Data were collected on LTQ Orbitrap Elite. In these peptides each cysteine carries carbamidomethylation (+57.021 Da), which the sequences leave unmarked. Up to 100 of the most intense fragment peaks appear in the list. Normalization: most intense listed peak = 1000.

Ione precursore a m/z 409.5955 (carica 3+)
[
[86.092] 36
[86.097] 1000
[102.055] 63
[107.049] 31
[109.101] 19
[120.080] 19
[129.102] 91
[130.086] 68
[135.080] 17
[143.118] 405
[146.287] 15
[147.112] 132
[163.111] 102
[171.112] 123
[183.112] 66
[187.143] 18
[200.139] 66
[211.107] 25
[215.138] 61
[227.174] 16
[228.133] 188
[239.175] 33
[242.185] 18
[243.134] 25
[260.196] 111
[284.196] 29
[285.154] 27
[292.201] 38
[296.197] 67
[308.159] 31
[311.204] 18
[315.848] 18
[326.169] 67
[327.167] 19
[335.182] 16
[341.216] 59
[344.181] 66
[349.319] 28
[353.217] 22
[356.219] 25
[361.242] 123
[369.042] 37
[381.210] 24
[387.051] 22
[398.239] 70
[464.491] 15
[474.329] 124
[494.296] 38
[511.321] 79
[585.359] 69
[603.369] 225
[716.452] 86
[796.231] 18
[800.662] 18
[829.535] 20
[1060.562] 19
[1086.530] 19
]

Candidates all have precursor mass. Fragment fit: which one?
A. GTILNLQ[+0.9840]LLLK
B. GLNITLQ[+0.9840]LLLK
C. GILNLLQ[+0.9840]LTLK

GILNLLQ[+0.9840]LTLK, option C. Matched fragment ions of the b and y series: 4 for A, 8 for B and 11 for C.

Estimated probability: 99%
Fragment ions:
- y1, 147.112
- y2, 260.196
- y3, 361.242
- y4, 474.329
- y5, 603.369
- y6, 716.452
- y7, 829.535
- b2, 171.112
- b3, 284.196
- b4, 398.239
- b5, 511.321
- y1-18, 129.102
- y1-17, 130.086
- y2-18, 242.185
- b4-17, 381.210
- b5-17, 494.296
- a2, 143.118
- int(LT-28), 187.143
- int(LN-28), 200.139
- int(LT), 215.138
- int(IL), 227.174
- int(LN), 228.133
- int(LQ[+0.9840]), 243.134
- int(Q[+0.9840]LT-18), 326.169
- int(ILN), 341.216
- int(Q[+0.9840]LT), 344.181
- int(LLQ[+0.9840]), 356.219
- imm. L/I, 86.097
- int(Q[+0.9840]LT-18) isotope, 327.167